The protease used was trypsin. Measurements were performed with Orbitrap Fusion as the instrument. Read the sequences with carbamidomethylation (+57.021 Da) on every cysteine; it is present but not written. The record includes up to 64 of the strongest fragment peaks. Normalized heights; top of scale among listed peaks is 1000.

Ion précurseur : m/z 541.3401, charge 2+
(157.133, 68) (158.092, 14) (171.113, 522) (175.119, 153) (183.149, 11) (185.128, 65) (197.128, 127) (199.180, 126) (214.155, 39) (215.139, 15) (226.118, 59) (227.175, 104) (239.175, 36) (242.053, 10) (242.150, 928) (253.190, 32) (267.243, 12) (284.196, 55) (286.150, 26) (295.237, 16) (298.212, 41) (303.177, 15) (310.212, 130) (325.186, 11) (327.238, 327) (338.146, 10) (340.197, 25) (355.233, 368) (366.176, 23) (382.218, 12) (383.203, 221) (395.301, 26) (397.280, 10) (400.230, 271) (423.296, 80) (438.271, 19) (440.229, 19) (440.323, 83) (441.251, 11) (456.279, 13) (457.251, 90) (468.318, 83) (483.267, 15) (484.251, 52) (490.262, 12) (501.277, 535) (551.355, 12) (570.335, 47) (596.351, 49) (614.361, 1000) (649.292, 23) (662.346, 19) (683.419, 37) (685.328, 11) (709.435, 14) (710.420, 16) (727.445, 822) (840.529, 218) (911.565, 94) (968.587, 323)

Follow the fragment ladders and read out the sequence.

The precursor appears at m/z 541.3401 with charge 2+; its neutral mass is 1080.666 Da.

Series: y; read from: C-terminus; start: water plus a proton (19.018):
y1 175.119: +156.101 = R
y2 303.177: +128.058 = Q
y3 400.230: +97.053 = P
y4 501.277: +101.047 = T
y5 614.361: +113.084 = L/I
y6 727.445: +113.084 = L/I
y7 840.529: +113.084 = L/I
y8 911.565: +71.036 = A
y9 968.587: +57.022 = G
Step from the last y ion to MH+: 113.09 = L/I

Beginning at a proton (1.007), read the b ions from the N-terminus:
b2 171.113: +170.106 = perhaps A + V, or G + L/I (order unknown)
b3 242.150: +71.037 = A
b4 355.233: +113.083 = L/I
b5 468.318: +113.085 = L/I

Record: peptide IGALLITPQR, matched; mass 1080.666 Da, calculated. Caveat: nothing in these steps tells L from I.

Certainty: near certain
Annotation: 175.119: y1 +R | 303.177: y2 +Q | 400.230: y3 +P | 501.277: y4 +T | 614.361: y5 +I | 727.445: y6 +L | 840.529: y7 +L | 911.565: y8 +A | 968.587: y9 +G | 171.113: b2 +IG | 242.150: b3 +A | 355.233: b4 +L | 468.318: b5 +L | 158.092: y1-NH3 | 286.150: y2-NH3 | 382.218: y3-H2O | 383.203: y3-NH3 | 483.267: y4-H2O | 484.251: y4-NH3 | 596.351: y5-H2O | 709.435: y6-H2O | 710.420: y6-NH3 | 214.155: a3 | 327.238: a4 | 440.323: a5 | 157.133: int. AL-CO | 185.128: int. AL | 197.128: int. IT-H2O | 199.180: int. LL-CO | 215.139: int. IT | 226.118: int. PQ | 227.175: int. LL | 298.212: int. ALL